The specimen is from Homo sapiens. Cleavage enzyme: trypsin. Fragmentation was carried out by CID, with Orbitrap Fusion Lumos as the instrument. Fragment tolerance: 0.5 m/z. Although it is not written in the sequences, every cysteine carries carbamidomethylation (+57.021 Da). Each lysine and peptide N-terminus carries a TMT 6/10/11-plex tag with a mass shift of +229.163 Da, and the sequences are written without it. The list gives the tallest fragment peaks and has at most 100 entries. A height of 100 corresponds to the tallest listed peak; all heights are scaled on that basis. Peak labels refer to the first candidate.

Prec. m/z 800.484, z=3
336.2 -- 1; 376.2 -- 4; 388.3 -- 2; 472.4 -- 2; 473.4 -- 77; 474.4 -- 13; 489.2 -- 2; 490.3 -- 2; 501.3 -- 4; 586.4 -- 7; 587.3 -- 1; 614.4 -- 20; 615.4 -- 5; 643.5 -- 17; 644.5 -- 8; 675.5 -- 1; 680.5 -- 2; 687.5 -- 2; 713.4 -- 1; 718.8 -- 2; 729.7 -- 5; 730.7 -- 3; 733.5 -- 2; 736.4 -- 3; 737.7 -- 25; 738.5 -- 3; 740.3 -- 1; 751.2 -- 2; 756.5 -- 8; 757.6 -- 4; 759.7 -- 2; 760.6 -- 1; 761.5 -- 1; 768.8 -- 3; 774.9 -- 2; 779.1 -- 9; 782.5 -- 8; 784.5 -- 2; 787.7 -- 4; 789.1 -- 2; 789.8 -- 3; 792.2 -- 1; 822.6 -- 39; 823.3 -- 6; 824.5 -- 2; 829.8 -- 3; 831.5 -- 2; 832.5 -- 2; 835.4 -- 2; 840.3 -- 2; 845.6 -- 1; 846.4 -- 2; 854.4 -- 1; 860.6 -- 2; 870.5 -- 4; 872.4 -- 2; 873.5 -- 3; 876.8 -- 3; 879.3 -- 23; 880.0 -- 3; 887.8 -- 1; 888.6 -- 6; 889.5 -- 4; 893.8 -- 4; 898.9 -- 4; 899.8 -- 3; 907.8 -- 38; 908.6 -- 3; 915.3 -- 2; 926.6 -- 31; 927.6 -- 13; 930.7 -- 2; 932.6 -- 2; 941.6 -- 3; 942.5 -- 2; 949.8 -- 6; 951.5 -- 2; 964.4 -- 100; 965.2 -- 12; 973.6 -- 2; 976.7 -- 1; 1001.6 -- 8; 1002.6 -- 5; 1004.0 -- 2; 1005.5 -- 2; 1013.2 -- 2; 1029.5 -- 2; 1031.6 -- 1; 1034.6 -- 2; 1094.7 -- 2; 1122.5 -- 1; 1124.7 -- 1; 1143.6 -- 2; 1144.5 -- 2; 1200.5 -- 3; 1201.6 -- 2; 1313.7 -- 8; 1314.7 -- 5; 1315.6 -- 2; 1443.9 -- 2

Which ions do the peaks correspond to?
376.2 → y1
473.4 → y2
474.4 → y2 isotope
501.3 → b3
586.4 → y3
587.3 → y3 isotope
614.4 → b4
615.4 → b4 isotope
643.5 → y4
644.5 → y4 isotope
737.7 → y13++
756.5 → y5
757.6 → y5 isotope
822.6 → b15++
879.3 → b16++
907.8 → b17++
926.6 → b7
927.6 → b7 isotope
964.4 → b18++
1094.7 → y9-NH3

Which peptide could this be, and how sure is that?
SALLPSQPPPAAVNALGLPK
Confidence in the match: 99%